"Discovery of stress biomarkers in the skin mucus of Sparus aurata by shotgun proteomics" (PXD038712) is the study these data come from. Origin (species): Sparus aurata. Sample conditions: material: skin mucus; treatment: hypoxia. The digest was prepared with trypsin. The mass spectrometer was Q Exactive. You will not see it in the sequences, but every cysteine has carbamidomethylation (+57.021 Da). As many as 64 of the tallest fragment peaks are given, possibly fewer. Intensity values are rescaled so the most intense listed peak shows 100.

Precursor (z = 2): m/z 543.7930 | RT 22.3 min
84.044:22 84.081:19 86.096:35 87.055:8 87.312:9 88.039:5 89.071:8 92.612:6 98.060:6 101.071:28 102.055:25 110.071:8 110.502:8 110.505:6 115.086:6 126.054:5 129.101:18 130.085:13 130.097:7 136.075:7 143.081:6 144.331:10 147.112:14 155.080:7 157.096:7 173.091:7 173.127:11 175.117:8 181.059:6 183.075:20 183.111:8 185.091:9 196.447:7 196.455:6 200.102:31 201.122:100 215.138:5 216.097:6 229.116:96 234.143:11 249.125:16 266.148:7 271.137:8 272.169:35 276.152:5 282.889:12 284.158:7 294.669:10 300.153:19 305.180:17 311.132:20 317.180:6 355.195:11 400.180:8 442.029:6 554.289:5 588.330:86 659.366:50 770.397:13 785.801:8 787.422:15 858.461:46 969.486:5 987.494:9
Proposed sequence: VEAQAPSVASK
Estimated confidence: very high
Also possible: none
Modifications: none | Theoretical neutral mass: 1085.5717 Da | Bond coverage: 8 of 10 | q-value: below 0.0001 | Stretches of unproven order: P6-V8
Peak annotations: 84.04 is immonium E-H2O; 84.08 is immonium K-NH3; 101.07 is immonium Q; 102.06 is immonium E; 129.10 is y1-H2O; 130.09 is y1-NH3; 147.11 is y1; 157.10 is int(PS-CO); 185.09 is int(PS); 200.10 is int(AQ); 201.12 is a2; 229.12 is b2; 234.14 is y2; 266.15 is int(PSV-H2O); 271.14 is int(AQA); 284.16 is int(PSV); 294.67 is y6^2; 300.15 is b3; 305.18 is y3; 355.20 is int(APSV); 400.18 is int(EAQA); 588.33 is y6; 659.37 is y7; 770.40 is y8-NH3; 787.42 is y8; 858.46 is y9; 969.49 is y10-H2O; 987.49 is y10